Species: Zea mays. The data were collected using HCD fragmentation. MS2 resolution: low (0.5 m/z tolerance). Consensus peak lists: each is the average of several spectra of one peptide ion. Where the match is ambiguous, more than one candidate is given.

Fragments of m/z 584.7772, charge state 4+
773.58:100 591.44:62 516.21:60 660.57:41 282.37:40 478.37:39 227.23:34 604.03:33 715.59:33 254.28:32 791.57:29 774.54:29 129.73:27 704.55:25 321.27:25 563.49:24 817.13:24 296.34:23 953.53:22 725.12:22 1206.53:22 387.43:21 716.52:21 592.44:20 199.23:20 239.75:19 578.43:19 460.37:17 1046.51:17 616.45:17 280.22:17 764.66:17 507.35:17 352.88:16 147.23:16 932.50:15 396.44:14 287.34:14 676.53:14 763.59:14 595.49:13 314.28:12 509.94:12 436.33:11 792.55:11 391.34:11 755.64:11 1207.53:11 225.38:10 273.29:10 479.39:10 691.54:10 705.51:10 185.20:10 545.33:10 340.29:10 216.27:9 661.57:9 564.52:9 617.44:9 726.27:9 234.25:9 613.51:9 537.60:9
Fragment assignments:
- y1 +K, 147.23
- y2 +S, 234.25
- y3 +S, 321.27
- y4 +D, 436.33
- y5 +A, 507.35
- y6 +A, 578.43
- y7 +H, 715.59
- y9 +GC[Carbamidomethyl], 932.50
- y10 +N, 1046.51
- y11 +C[Carbamidomethyl], 1206.53
- y11^2, 604.03
- y12^2 +I, 660.57
- y13^2 +E, 725.12
- y14^2 +P, 773.58
- y14^3, 516.21
- y15^2 +S, 817.13
- y15^3, 545.33
- b2 +RP, 254.28
- b3 +H, 391.34
- b4 +S, 478.37
- b4^2, 239.75
- b5 +I, 591.44
- b5^2, 296.34
- b6 +L, 704.55
- b6^2, 352.88
- b7 +S, 791.57
- b7^2, 396.44
- y2-H2O, 216.27
- b4-H2O, 460.37
- a5, 563.49
- a6, 676.53
- a7, 763.59
- b4 isotope, 479.39
- b5 isotope, 592.44
- b6 isotope, 705.51
- b7 isotope, 792.55
- y11 isotope, 1207.53
Candidate peptides:
- RPHSILSPEIC[Carbamidomethyl]NGC[Carbamidomethyl]HAADSSK - 99%
Mods: carbamidomethylation on C11 and carbamidomethylation on C14
Molecular formula: C95H154N32O33S2
Monoisotopic mass: 2335.0797 Da
Intensity explained: 67%
Backbone bonds with an ion: 18 of 20
Protein: Probable bifunctional methylthioribulose-1-phosphate dehydratase/enolase-phosphatase E1 (B4G0F3)
Species: Zea mays